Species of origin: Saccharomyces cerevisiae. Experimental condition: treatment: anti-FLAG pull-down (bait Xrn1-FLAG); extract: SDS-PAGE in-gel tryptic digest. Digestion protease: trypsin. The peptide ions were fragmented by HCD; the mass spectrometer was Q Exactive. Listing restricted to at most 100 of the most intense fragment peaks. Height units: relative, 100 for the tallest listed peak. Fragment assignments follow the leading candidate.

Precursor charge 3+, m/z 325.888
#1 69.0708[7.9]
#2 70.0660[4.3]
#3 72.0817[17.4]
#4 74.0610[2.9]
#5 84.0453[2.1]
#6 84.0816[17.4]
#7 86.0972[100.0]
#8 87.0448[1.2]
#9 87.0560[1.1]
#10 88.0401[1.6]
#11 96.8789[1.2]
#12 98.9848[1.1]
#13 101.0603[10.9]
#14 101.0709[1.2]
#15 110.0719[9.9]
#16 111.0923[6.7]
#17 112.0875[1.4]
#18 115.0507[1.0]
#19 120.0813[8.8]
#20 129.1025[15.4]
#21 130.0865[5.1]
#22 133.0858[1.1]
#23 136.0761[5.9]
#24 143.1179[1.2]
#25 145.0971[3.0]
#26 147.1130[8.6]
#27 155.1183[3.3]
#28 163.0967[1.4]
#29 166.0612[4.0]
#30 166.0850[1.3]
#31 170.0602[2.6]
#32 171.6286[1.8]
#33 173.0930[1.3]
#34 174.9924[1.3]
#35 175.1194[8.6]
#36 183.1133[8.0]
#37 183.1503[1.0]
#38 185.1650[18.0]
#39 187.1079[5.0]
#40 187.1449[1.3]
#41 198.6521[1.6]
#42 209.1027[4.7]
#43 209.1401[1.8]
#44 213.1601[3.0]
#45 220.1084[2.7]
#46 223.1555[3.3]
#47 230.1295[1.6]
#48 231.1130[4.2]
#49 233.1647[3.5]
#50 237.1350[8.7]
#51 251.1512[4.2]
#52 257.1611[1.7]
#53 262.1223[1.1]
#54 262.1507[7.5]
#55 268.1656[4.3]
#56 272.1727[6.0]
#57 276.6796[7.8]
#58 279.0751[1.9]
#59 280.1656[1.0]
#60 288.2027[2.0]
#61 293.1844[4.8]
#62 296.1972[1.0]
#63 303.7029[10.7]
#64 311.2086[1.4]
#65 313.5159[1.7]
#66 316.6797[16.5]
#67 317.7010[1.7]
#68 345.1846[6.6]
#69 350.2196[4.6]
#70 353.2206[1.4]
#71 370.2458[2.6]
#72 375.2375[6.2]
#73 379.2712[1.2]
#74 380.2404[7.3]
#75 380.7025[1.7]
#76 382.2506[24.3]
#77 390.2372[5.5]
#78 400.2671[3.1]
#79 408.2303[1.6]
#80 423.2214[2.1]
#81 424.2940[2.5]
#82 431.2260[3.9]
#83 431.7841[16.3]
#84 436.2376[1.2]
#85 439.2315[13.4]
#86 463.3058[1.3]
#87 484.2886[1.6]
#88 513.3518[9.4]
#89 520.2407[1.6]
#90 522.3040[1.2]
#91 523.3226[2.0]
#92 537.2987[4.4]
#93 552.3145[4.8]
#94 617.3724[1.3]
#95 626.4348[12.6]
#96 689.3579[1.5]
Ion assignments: y1 +R at 175.1194; y2 +P at 272.1727; y3 +K at 400.2671; y4 +L at 513.3518; y5 +L at 626.4348; y6++ +H at 382.2506; y7++ +V at 431.7841; b2 +IV at 213.1601; b3 +H at 350.2196; b4 +L at 463.3058; a2 at 185.1650; internal VH-CO at 209.1401; internal HL-CO at 223.1555; internal VH at 237.1350; internal HL at 251.1512; Imm-P at 70.0660; Imm-V at 72.0817; Imm-K-NH3 at 84.0816; Imm-L/I at 86.0972; Imm-H at 110.0719; Imm-R-NH3 at 112.0875
Rank 1: IVHLLKPR, 99%
Mods: none
Formula: C46H82N14O9
Bond coverage: 7 of 7
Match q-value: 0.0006
Source protein: Pumilio homology domain family member 4 (PUF4, P25339)
Organism: Saccharomyces cerevisiae
Precursor neutral mass: 974.642 Da